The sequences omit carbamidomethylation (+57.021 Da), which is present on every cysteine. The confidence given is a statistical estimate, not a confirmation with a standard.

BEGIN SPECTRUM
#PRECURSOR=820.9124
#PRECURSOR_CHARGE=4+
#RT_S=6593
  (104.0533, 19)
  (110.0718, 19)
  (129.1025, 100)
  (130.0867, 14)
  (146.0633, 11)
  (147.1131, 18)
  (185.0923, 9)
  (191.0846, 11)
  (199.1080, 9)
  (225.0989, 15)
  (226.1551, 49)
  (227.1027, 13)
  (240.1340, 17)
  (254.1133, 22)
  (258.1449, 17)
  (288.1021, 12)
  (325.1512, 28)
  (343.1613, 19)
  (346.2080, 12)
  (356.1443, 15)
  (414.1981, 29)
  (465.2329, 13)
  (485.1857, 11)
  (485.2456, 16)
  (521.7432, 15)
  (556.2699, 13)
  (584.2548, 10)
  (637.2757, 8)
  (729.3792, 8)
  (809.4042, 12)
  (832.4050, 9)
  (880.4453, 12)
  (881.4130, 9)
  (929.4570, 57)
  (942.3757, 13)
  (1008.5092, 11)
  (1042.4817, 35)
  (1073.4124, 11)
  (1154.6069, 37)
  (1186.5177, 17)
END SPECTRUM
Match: MSSPCHIEMILTEKEQIVPKPEEEVAQK 0.90
Modifications: only the fixed ones; Chemical formula: C141H234N36O47S3; Calculated mass: 3279.6189 Da; Precursor mass error: +0.5 ppm; Matched intensity: 53%; Protein: Large ribosomal subunit protein uL22 (RPL17, P18621); Residues whose order the peaks leave open: M1-E8, I10-V18, P19-K20, E22-V25, A26-Q27
Assigned peaks:
| m/z | ion |
|---|---|
| 104.0533 | M immonium |
| 110.0718 | H immonium |
| 129.1025 | y1-H2O |
| 130.0867 | y1-NH3 |
| 147.1131 | y1 |
| 191.0846 | a2 |
| 258.1449 | y2-NH3 |
| 288.1021 | b3-H2O |
| 346.2080 | y3 |
| 356.1443 | PEE internal |
| 465.2329 | y8++ |
| 485.1857 | PEEE internal |
| 584.2548 | PEEEV internal |
| 637.2757 | PCHIE internal |
| 832.4050 | y7 |
| 929.4570 | y8 |
| 942.3757 | b8 |
| 1073.4124 | b9 |
| 1154.6069 | y10 |

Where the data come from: organism=Homo sapiens. Recorded for this sample: strain: primary human umbilical vein endothelial cells (HUVEC); material: cells; extract: nuclear protein fraction; treatment: untreated control; method: Q Exactive, data-dependent label-free. MS/MS fragmentation: HCD.